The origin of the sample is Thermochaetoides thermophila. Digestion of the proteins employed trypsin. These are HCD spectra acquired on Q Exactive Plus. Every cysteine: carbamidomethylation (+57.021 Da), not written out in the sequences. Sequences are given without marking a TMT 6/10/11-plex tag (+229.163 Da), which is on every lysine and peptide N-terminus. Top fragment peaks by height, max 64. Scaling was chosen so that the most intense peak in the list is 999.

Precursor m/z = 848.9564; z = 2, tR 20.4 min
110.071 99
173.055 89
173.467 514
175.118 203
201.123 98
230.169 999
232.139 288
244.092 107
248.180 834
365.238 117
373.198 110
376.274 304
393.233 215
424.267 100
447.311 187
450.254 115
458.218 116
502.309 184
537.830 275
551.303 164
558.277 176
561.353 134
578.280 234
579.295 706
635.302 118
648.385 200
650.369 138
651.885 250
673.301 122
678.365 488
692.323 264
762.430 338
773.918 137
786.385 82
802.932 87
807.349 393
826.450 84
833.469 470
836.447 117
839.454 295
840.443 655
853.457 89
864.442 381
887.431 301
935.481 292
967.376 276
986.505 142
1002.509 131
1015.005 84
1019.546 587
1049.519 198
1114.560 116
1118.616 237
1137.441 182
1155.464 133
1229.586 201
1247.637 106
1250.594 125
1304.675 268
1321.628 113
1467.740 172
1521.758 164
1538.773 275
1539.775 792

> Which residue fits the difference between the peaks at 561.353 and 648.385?
The gap comes to 87.032. The residue that fits is serine (S), residue mass 87.032.

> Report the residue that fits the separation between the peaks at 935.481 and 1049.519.
Taking the difference yields 114.038, in agreement with asparagine (N), residue mass 114.043.

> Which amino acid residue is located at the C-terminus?
Residue: lysine (K).

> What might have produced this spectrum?
YGEVWANSNAK
Certainty: very high

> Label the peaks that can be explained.
230.169 → cleaved tag
365.238 → a1
376.274 → y1
393.233 → b1
447.311 → y2
450.254 → b2
551.303 → a3
561.353 → y3
579.295 → b3
648.385 → y4
650.369 → a4
678.365 → b4
762.430 → y5
833.469 → y6
836.447 → a5
840.443 → precursor-NH3^2+
864.442 → b5
935.481 → b6
1002.509 → y7-NH3
1019.546 → y7
1049.519 → b7
1118.616 → y8
1250.594 → b9
1304.675 → y10
1321.628 → b10

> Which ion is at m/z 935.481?
The ion at m/z 935.481 is b6, corresponding to the first 6 residues (YGEVWA), charge 1+.

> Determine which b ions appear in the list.
b1, b2, b3, b4, b5, b6, b7, b9 and b10.

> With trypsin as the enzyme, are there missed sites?
It has none.